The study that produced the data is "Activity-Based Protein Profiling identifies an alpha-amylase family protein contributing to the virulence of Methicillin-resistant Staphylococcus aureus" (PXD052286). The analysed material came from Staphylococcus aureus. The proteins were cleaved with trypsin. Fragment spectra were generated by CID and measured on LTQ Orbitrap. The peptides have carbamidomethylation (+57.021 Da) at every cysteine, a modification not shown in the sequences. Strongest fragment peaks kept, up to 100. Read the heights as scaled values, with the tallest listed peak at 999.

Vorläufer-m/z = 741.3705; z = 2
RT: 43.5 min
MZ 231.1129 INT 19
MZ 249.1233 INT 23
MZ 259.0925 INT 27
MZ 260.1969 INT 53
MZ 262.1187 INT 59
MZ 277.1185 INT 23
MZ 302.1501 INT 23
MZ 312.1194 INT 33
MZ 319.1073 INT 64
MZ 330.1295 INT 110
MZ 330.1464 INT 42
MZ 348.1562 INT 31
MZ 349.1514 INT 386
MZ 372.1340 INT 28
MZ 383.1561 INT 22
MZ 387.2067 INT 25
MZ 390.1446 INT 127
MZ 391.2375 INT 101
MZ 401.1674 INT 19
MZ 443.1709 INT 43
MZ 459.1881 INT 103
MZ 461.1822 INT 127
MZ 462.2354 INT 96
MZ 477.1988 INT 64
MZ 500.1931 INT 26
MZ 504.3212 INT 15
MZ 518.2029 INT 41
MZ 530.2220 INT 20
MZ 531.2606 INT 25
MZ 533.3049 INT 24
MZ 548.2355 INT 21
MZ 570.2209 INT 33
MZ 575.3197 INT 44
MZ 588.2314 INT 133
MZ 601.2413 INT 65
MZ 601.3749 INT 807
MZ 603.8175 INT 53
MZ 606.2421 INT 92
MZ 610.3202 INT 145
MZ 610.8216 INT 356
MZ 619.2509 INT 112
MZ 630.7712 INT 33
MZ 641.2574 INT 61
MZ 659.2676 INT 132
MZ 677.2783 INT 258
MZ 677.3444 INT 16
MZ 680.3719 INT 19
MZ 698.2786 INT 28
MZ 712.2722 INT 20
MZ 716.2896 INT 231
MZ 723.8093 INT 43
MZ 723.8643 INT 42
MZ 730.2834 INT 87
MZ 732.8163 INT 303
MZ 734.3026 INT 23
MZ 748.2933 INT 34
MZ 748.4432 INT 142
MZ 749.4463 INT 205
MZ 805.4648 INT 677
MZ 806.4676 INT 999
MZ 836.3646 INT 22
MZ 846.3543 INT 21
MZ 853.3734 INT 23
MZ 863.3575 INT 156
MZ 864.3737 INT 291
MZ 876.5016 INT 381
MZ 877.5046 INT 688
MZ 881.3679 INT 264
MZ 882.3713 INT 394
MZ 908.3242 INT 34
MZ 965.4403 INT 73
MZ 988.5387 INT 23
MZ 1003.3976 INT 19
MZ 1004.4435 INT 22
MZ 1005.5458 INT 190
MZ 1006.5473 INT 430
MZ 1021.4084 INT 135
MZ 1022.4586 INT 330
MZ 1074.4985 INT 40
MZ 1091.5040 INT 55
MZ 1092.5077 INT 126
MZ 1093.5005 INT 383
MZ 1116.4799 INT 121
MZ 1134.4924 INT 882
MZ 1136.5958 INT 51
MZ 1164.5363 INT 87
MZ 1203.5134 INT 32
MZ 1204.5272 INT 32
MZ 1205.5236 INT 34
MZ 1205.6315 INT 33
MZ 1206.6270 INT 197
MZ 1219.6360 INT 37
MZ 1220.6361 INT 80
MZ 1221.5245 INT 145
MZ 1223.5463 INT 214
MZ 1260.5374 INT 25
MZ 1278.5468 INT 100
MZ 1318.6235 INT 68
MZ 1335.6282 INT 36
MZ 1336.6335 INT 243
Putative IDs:
* EFAEEAGFPLMIK [almost certain]
Molecular formula: C69H104N14O20S; Monoisotopic mass: 1480.7272 Da; Precursor error: -0.5 ppm; Explained intensity: 32%; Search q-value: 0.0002; Neutral mass: 1480.726 Da; Residues the ladder does not order: E1-F2
Peak labels:
249.12: a2
260.20: y2
277.12: b2
302.15: internal GFP
312.12: internal AEE-H2O
330.13: internal AEE
330.15: b3-H2O
348.16: b3
391.24: y3
401.17: internal AEEA
459.19: b4-H2O
477.20: b4
504.32: y4
588.23: b5-H2O
601.37: y5
606.24: b5
659.27: b6-H2O
677.28: b6
716.29: b7-H2O
734.30: b7
748.44: y6
805.46: y7
853.37: a8
863.36: b8-H2O
876.50: y8
881.37: b8
1005.55: y9
1091.50: b10
1204.53: b11-H2O
1205.52: b11-H2O M+1
1205.63: y11
1335.63: b12